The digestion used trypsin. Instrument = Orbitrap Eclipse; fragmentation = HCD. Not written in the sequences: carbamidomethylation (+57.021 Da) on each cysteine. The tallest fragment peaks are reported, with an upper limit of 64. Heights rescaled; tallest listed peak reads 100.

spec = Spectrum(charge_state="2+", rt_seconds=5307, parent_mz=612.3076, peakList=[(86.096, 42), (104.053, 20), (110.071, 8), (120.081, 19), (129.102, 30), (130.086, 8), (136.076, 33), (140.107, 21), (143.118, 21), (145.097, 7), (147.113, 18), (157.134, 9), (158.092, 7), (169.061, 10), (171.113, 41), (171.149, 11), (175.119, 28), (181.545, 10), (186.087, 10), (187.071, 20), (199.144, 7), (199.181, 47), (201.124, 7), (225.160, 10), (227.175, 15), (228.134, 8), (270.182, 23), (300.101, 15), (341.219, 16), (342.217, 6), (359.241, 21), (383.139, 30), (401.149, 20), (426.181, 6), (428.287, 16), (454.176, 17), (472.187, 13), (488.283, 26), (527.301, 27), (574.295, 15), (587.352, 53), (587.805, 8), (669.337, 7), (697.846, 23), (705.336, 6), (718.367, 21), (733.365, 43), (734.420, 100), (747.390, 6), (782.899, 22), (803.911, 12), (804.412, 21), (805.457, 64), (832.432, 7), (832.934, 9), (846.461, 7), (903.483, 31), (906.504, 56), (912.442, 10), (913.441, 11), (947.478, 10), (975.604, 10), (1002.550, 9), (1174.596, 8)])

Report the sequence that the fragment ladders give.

The precursor has m/z 612.3076 and charge 2+, which gives a neutral mass of 1222.601 Da.

The y-ion series, read from the C-terminus, with a start of 19.018 (water plus a proton):
y1 175.119: +156.101 = R
y? 359.241: +184.122 = a gap consistent with A + L/I
y? 488.283: +129.042 = E
y? 587.352: +99.069 = V
y? 734.420: +147.068 = F
y? 805.457: +71.037 = A
y? 906.504: +101.047 = T
The gap from the last y ion to the whole peptide (MH+) is 317.10, which corresponds to a gap consistent with M + W

Putting the steps together: [317.10 Da]TAFVE[184.122 Da]R. This is not a full sequence.

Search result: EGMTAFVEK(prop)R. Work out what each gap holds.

EGM accounts for the 317.10 gap (calc. 317.105).
K(prop) accounts for the 184.122 gap (calc. 184.121).
The whole peptide comes to 1222.602 Da, against 1222.601 measured.

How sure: 90%
What each peak is: 104.053 [imm M]; 120.081 [imm F]; 158.092 [y1-NH3]; 169.061 [b2-H2O]; 175.119 [y1]; 187.071 [b2]; 300.101 [b3-H2O]; 342.217 [y2-NH3]; 359.241 [y2]; 401.149 [b4-H2O]; 472.187 [b5-H2O]; 488.283 [y3]; 587.352 [y4]; 734.420 [y5]; 805.457 [y6]; 906.504 [y7]